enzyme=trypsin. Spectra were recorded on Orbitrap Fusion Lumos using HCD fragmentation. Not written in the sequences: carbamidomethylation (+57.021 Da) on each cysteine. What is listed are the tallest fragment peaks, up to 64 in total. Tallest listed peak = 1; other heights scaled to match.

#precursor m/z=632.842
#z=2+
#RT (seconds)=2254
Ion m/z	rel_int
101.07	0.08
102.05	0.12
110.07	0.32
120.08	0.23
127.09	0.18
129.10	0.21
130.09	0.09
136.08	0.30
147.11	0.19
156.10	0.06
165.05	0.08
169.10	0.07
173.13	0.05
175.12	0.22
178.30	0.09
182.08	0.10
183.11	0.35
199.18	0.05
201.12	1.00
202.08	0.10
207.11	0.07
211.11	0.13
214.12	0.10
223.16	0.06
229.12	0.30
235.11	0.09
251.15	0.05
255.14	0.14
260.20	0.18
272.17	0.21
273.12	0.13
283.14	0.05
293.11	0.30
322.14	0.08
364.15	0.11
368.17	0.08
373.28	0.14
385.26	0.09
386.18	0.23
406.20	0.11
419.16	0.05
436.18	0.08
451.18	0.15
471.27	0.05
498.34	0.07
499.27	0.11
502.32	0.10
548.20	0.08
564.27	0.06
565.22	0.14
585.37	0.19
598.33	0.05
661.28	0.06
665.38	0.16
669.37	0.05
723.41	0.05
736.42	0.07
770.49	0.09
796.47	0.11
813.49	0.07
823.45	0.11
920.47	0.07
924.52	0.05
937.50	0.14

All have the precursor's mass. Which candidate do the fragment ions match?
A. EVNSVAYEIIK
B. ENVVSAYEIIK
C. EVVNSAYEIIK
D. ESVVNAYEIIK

EVVNSAYEIIK, option C.

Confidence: very strong
Labelled peaks: 102.05 a1 | 129.10 y1-H2O | 130.09 y1-NH3 | 136.08 Imm-Y | 147.11 y1 | 201.12 a2 | 211.11 b2-H2O | 229.12 b2 | 260.20 y2 | 273.12 int NSA | 322.14 int SAY | 364.15 int AYE | 373.28 y3 | 406.20 int YEI | 436.18 int NSAY | 451.18 int SAYE | 502.32 y4 | 665.38 y5 | 736.42 y6 | 823.45 y7 | 920.47 y8-NH3 | 937.50 y8